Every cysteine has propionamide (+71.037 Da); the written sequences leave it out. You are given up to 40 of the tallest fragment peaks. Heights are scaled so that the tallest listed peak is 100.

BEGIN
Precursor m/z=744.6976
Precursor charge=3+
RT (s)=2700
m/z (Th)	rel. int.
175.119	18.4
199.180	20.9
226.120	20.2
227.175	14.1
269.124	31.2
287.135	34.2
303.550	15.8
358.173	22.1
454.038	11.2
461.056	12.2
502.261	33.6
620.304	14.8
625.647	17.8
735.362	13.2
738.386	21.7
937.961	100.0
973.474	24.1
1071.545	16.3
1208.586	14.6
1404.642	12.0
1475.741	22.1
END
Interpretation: GTQAPQCPVAHLDNQVPTER
Probability correct: 90%
Lower-ranked matches: -
Modified residues: only the fixed ones | Calculated monoisotopic mass: 2231.0753 Da | Bonds covered: 7 of 19 | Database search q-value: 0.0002 | Protein's organism: Bos taurus | Residues whose order the peaks leave open: G1-Q3, P5-C7, P8-A10, L12-V16, P17-E19
Peaks accounted for:
937.961	y16²⁺
287.135	b3
502.261	y4
269.124	b3-H2O
973.474	y17²⁺
358.173	b4
1475.741	y13
738.386	y13²⁺
226.120	internal-PQ
175.119	y1
1071.545	y9
1208.586	y10

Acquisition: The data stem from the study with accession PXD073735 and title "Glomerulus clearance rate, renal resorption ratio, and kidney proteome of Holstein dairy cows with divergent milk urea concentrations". organism=Bos taurus. Recorded for this sample: strain: German Holstein; material: kidney cortex and medulla; medium: total mixed ration, 15% crude protein. Digestion protease: trypsin. Which instrument? Q Exactive HF.